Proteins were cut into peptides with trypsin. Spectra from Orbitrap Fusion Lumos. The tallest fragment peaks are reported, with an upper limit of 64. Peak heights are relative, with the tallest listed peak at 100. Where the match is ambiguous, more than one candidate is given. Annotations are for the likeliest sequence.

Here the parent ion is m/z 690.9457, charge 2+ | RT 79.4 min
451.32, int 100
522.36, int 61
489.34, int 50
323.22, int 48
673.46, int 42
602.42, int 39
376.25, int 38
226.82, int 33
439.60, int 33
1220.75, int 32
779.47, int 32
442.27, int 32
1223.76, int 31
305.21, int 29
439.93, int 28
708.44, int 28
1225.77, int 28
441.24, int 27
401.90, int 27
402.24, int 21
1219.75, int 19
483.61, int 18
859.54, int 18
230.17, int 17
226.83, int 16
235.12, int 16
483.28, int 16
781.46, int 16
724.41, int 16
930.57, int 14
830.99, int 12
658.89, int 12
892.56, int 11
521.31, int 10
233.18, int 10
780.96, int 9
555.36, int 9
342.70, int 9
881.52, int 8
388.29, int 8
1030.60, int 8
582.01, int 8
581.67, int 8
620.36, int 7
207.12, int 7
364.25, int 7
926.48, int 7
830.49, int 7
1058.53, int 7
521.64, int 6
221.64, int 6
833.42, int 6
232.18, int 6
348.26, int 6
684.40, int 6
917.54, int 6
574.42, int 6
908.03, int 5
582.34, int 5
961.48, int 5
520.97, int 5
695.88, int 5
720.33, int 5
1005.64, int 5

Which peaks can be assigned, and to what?
451.32 [y1]; 522.36 [y2]; 708.44 [y3]; 779.47 [y4]; 892.56 [y5]; 1005.64 [y6]; 376.25 [b1]; 489.34 [b2]; 602.42 [b3]; 673.46 [b4]; 859.54 [b5]; 930.57 [b6]; 348.26 [a1]; 574.42 [a3]; 305.21 [whole tag]

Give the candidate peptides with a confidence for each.
  [TMTpro]-ALIAWAK[TMTpro] - 99%

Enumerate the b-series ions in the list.
b1, b2, b3, b4, b5 and b6.

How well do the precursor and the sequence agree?
m/z (calc) = 690.9466; error = -1.3 ppm.

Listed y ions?
y1, y2, y3, y4, y5 and y6.